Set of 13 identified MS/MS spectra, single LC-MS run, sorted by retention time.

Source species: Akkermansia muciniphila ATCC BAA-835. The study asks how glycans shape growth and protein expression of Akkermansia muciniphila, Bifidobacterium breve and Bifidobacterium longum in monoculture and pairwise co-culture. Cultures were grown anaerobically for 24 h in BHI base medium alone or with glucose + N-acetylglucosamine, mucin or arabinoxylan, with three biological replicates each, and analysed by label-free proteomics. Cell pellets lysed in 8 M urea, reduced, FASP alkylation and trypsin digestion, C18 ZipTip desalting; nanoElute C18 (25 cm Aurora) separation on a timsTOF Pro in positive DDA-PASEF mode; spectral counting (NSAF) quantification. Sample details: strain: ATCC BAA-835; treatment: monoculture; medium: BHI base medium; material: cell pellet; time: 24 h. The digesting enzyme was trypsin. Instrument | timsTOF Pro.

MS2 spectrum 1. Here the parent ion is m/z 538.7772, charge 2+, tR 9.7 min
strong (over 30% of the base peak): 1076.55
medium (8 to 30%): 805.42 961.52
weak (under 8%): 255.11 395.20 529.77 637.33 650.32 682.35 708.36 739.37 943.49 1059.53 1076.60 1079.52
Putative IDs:
1. DRPALEGYR (prob. 99%)
Modifications: none
Chemical formula: C46H73N15O15
Matched intensity: 94%
Backbone bonds with an ion: 6 of 8
Assigned peaks: 255.11 -> b(2)-17; 395.20 -> y(3); 529.77 -> prec-18^2; 637.33 -> y(5); 682.35 -> b(6); 708.36 -> y(6); 739.37 -> b(7); 805.42 -> y(7); 961.52 -> y(8); 1076.55 -> prec

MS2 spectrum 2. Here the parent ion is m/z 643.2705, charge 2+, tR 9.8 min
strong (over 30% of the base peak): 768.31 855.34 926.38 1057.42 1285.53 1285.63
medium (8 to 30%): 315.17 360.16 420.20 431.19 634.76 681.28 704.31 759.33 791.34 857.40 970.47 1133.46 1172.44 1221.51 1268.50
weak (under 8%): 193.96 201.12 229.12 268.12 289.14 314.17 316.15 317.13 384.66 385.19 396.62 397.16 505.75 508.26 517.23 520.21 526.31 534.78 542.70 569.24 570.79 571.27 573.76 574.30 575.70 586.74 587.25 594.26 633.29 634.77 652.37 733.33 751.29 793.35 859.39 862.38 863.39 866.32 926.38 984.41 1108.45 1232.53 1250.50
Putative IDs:
1. IDMASSNM[Oxidation]NMR (prob. 98%)
Modifications: oxidation on M8
Chemical formula: C48H84N16O19S3
Matched intensity: 59%
Backbone bonds with an ion: 7 of 10
Assigned peaks: 201.12 -> a(2); 229.12 -> b(2); 289.14 -> y(2)-17; 360.16 -> b(3); 384.66 -> y(6)^2; 420.20 -> y(3); 431.19 -> b(4); 520.21 -> y(9)-18^2; 586.74 -> y(10)^2; 587.25 -> b(6)-18; 634.76 -> prec-17^2; 681.28 -> y(5); 704.31 -> y(6)-64; 751.29 -> y(6)-17; 768.31 -> y(6); 791.34 -> y(7)-64; 855.34 -> y(7); 862.38 -> y(8)-64; 866.32 -> b(8); 926.38 -> y(8); 1057.42 -> y(9); 1172.44 -> y(10); 1285.53 -> prec

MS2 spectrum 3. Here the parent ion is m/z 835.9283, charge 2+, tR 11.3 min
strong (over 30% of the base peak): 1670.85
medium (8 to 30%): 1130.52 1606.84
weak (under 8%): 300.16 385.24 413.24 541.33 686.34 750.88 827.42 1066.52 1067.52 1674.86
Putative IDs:
1. VAELKPGTEAGM[Oxidation]QAPR (prob. 90%)
Modifications: oxidation on M12
Chemical formula: C70H119N21O24S
Matched intensity: 86%
Backbone bonds with an ion: 4 of 15
Assigned peaks: 300.16 -> b(3); 385.24 -> a(4); 413.24 -> b(4); 750.88 -> y(14)^2; 827.42 -> prec-17^2; 1066.52 -> y(11)-64; 1067.52 -> y(11)-64 M+1; 1130.52 -> y(11); 1670.85 -> prec

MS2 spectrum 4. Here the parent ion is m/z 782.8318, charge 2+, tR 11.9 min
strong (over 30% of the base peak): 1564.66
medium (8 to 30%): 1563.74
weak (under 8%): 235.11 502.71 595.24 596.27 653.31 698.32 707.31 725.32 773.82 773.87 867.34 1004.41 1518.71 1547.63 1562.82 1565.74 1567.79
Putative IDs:
1. DFLNAHC[Carbamidomethyl]TAAEC[Carbamidomethyl]R (prob. 90%)
Modifications: carbamidomethylation on C7 and carbamidomethylation on C12
Chemical formula: C63H97N21O22S2
Matched intensity: 75%
Backbone bonds with an ion: 5 of 12
Assigned peaks: 235.11 -> a(2); 502.71 -> y(8)^2; 595.24 -> y(10)^2; 698.32 -> b(6); 707.31 -> y(6); 725.32 -> y(12)^2; 773.82 -> prec-18^2; 867.34 -> y(7); 1004.41 -> y(8); 1564.66 -> prec

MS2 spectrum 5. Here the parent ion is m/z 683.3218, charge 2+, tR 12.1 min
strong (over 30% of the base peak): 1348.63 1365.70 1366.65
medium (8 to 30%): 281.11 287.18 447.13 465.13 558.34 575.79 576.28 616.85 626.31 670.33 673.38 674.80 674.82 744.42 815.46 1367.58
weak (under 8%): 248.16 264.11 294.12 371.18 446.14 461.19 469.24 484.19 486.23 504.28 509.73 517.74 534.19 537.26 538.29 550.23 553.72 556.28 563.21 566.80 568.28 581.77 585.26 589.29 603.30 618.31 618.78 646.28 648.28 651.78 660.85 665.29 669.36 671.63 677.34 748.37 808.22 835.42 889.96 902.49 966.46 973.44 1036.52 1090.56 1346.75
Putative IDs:
1. DC[Carbamidomethyl]TSSAAVANELK (prob. 90%)
Modifications: carbamidomethylation on C2
Chemical formula: C54H92N16O23S
Matched intensity: 12%
Backbone bonds with an ion: 5 of 12
Assigned peaks: 446.14 -> b(4)-18; 673.38 -> y(6); 674.80 -> prec-17^2; 744.42 -> y(7); 815.46 -> y(8); 902.49 -> y(9); 1090.56 -> y(11)

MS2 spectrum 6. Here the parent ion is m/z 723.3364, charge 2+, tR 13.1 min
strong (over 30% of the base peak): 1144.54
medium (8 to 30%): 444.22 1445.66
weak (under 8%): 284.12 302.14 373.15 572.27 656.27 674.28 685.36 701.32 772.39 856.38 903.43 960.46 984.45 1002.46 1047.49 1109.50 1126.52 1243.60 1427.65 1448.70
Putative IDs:
1. DSVPSGMSIQPGDR (prob. 99%)
Modifications: none
Chemical formula: C58H96N18O23S
Matched intensity: 96%
Backbone bonds with an ion: 9 of 13
Assigned peaks: 284.12 -> b(3)-18; 302.14 -> b(3); 373.15 -> int(PSGM); 444.22 -> y(4); 572.27 -> y(5); 656.27 -> b(7)-18; 674.28 -> b(7); 685.36 -> y(6); 772.39 -> y(7); 856.38 -> b(9)-18; 903.43 -> y(8); 960.46 -> y(9); 984.45 -> b(10)-18; 1002.46 -> b(10); 1047.49 -> y(10); 1126.52 -> y(11)-18; 1144.54 -> y(11); 1243.60 -> y(12); 1445.66 -> prec

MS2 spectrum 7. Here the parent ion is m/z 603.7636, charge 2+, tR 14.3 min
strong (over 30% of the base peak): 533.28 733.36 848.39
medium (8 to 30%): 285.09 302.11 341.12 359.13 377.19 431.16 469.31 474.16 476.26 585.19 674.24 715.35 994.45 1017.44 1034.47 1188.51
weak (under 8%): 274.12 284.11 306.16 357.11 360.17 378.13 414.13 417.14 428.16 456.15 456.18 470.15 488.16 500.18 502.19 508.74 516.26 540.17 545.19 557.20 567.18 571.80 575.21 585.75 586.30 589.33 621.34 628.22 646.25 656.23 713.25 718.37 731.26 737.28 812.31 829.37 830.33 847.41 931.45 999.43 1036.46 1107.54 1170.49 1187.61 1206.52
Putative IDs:
1. GDWDEAGVAMR (prob. 99%)
Modifications: none
Chemical formula: C50H75N15O18S
Matched intensity: 78%
Backbone bonds with an ion: 7 of 10
Assigned peaks: 274.12 -> int(DW-28); 302.11 -> int(DW); 306.16 -> y(2); 341.12 -> b(3)-18; 359.13 -> b(3); 360.17 -> y(3)-17; 377.19 -> y(3); 417.14 -> int(DWD); 431.16 -> int(WDE); 456.15 -> b(4)-18; 474.16 -> b(4); 476.26 -> y(4); 502.19 -> int(WDEA); 508.74 -> y(9)-18^2; 516.26 -> y(5)-17; 533.28 -> y(5); 585.19 -> b(5)-18; 646.25 -> a(6); 656.23 -> b(6)-18; 674.24 -> b(6); 713.25 -> b(7)-18; 715.35 -> y(7)-18; 731.26 -> b(7); 733.36 -> y(7); 812.31 -> b(8)-18; 830.33 -> b(8); 848.39 -> y(8); 1017.44 -> y(9)-17; 1034.47 -> y(9); 1206.52 -> prec
Another precursor seems to contribute: VLM[Oxidation]EEPFTPK [z=2] - 589.33 -> y(5); 718.37 -> y(6); 847.41 -> y(7); 994.45 -> y(8); 1107.54 -> y(9)

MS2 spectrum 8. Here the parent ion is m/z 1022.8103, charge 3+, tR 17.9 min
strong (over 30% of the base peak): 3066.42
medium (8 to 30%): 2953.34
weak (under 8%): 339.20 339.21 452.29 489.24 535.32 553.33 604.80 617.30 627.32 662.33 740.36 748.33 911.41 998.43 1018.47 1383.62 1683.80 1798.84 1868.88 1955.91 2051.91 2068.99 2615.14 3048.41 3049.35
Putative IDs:
1. IPQLTFENATHASSGEGGASISYMQAQDR (prob. 90%)
Modifications: none
Chemical formula: C129H200N38O47S
Matched intensity: 90%
Backbone bonds with an ion: 13 of 28
Assigned peaks: 339.20 -> b(3); 452.29 -> b(4); 489.24 -> y(4); 535.32 -> b(5)-18; 553.33 -> b(5); 617.30 -> y(5); 662.33 -> b(12)^2; 740.36 -> b(14)-18^2; 748.33 -> y(6); 911.41 -> y(7); 998.43 -> y(8); 1383.62 -> y(13); 1683.80 -> b(16); 1868.88 -> b(19); 1955.91 -> b(20); 2068.99 -> b(21); 2615.14 -> y(25); 2953.34 -> y(28); 3066.42 -> prec

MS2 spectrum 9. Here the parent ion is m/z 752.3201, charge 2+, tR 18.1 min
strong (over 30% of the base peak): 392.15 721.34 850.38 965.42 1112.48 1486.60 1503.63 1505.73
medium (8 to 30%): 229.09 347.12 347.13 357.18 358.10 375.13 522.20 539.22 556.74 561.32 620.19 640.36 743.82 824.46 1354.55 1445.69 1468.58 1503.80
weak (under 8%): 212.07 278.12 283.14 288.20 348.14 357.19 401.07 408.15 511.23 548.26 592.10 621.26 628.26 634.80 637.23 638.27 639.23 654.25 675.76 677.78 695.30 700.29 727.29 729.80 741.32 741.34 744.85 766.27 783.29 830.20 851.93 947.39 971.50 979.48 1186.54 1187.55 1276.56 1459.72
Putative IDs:
1. NNYFDEC[Carbamidomethyl]C[Carbamidomethyl]LLR (prob. 99%)
Modifications: carbamidomethylation on C7 and carbamidomethylation on C8
Chemical formula: C63H94N18O21S2
Matched intensity: 57%
Backbone bonds with an ion: 8 of 10
Assigned peaks: 212.07 -> b(2)-17; 229.09 -> b(2); 288.20 -> y(2); 375.13 -> b(3)-17; 392.15 -> b(3); 511.23 -> a(4); 522.20 -> b(4)-17; 539.22 -> b(4); 556.74 -> y(8)^2; 561.32 -> y(4); 637.23 -> b(5)-17; 638.27 -> y(9)^2; 654.25 -> b(5); 695.30 -> y(10)^2; 721.34 -> y(5); 766.27 -> b(6)-17; 783.29 -> b(6); 850.38 -> y(6); 947.39 -> y(7)-18; 965.42 -> y(7); 1112.48 -> y(8); 1503.63 -> prec

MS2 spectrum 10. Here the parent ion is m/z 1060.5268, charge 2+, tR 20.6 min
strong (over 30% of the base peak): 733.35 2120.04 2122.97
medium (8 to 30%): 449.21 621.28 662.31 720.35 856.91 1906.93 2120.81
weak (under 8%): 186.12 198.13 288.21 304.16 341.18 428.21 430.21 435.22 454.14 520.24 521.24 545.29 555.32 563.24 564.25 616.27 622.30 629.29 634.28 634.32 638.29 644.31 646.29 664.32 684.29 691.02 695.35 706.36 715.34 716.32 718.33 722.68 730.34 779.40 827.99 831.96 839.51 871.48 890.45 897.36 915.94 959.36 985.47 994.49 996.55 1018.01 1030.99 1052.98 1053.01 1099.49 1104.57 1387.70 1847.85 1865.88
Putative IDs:
1. NVSFDVAPGETLGIVGESGSGK (prob. 90%)
Modifications: none
Chemical formula: C91H146N24O34
Matched intensity: 58%
Backbone bonds with an ion: 10 of 21
Assigned peaks: 186.12 -> a(2); 430.21 -> b(4)-18; 435.22 -> y(5); 563.24 -> b(5); 564.25 -> y(6); 621.28 -> y(7); 634.32 -> a(6); 644.31 -> b(6)-18; 662.31 -> b(6); 715.34 -> b(7)-18; 716.32 -> b(7)-17; 720.35 -> y(8); 733.35 -> b(7); 779.40 -> y(17)^2; 890.45 -> y(10); 994.49 -> y(21)-18^2; 1099.49 -> b(11)-18; 1104.57 -> y(12); 1387.70 -> y(15); 1906.93 -> y(20); 2120.04 -> prec

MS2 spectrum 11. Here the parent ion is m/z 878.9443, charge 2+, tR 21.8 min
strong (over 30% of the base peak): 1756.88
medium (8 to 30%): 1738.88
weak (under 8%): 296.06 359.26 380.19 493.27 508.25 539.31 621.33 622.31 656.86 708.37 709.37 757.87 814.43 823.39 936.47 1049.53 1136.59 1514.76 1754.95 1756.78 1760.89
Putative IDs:
1. ELHLEQALDSIGEFR (prob. 99%)
Modifications: none
Chemical formula: C77H121N21O26
Matched intensity: 83%
Backbone bonds with an ion: 10 of 14
Assigned peaks: 380.19 -> b(3); 493.27 -> b(4); 508.25 -> y(4); 621.33 -> y(5); 622.31 -> b(5); 708.37 -> y(6); 709.37 -> b(13)-18^2; 814.43 -> y(14)^2; 823.39 -> y(7); 936.47 -> y(8); 1049.53 -> b(9); 1514.76 -> y(13); 1756.88 -> prec

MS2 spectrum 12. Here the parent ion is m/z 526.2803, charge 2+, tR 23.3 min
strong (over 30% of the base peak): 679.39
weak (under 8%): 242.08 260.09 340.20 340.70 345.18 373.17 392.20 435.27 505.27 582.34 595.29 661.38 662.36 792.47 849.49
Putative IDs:
1. DSGIPFFLR (prob. 99%)
Modifications: none
Chemical formula: C50H74N12O13
Matched intensity: 94%
Backbone bonds with an ion: 5 of 8
Assigned peaks: 242.08 -> b(3)-18; 260.09 -> b(3); 340.20 -> y(5)^2; 345.18 -> a(4); 373.17 -> b(4); 392.20 -> int(PFF); 435.27 -> y(3); 582.34 -> y(4); 662.36 -> y(5)-17; 679.39 -> y(5); 792.47 -> y(6); 849.49 -> y(7)

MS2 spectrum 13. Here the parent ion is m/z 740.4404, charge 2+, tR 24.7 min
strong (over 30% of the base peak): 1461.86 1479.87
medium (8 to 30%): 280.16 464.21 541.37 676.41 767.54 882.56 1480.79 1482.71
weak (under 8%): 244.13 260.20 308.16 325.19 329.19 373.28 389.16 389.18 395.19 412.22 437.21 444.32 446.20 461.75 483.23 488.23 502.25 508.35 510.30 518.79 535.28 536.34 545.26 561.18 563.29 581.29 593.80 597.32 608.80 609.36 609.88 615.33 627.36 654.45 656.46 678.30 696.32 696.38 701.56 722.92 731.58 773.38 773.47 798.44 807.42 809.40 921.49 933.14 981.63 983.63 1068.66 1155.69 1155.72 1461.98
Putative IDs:
1. QPVSSVDLLPALLK (prob. 99%)
Modifications: none
Chemical formula: C68H118N16O20
Matched intensity: 46%
Backbone bonds with an ion: 11 of 13
Assigned peaks: 260.20 -> y(2); 308.16 -> b(3)-17; 325.19 -> b(3); 373.28 -> y(3); 395.19 -> b(4)-17; 412.22 -> b(4); 444.32 -> y(4); 541.37 -> y(5); 581.29 -> b(6)-17; 654.45 -> y(6); 676.41 -> y(13)^2; 696.32 -> b(7)-17; 767.54 -> y(7); 809.40 -> b(8)-17; 882.56 -> y(8); 921.49 -> b(9)-18; 981.63 -> y(9); 1068.66 -> y(10); 1155.69 -> y(11); 1479.87 -> prec